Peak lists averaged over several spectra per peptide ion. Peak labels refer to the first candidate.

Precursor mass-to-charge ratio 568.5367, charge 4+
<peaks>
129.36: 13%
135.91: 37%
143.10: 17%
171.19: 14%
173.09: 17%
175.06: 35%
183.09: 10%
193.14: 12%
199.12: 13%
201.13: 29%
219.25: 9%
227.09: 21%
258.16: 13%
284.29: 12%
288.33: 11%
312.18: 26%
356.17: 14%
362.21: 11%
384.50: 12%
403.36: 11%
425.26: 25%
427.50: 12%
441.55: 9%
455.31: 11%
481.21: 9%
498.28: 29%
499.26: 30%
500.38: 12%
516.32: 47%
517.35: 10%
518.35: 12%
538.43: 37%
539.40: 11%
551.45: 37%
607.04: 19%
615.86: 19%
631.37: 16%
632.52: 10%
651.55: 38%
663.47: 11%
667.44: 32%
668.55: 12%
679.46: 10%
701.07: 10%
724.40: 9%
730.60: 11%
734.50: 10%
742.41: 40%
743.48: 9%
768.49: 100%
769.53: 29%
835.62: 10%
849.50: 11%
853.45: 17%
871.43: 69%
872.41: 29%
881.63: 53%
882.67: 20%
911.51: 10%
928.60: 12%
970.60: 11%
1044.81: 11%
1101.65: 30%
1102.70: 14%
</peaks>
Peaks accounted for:
768.49	y6
871.43	b8
881.63	y7
516.32	b5
742.41	b7
651.55	y11^2
551.45	y9^2
538.43	y4
175.06	y1
667.44	y5
499.26	b5-17
1101.65	y9
498.28	b5-18
769.53	y6+i
872.41	b8+i
312.18	y2
425.26	y3
882.67	y7+i
615.86	y10^2
853.45	b8-18
1102.70	y9+i
500.38	b5-17+i
668.55	y5+i
970.60	b9
539.40	y4+i
701.07	y12^2
517.35	b5+i
441.55	y7^2
743.48	b7+i
724.40	b7-18
Assignment: KGDNTPEEVAEGYLTELIHR (confidence 99%)
Molecular formula: C98H155N27O35
Theoretical neutral mass: 2270.1179 Da
Cleavages seen: 13 of 19

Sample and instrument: The origin of the sample is Zea mays. Fragment ions were generated by HCD. MS2 resolution: low (0.5 m/z tolerance).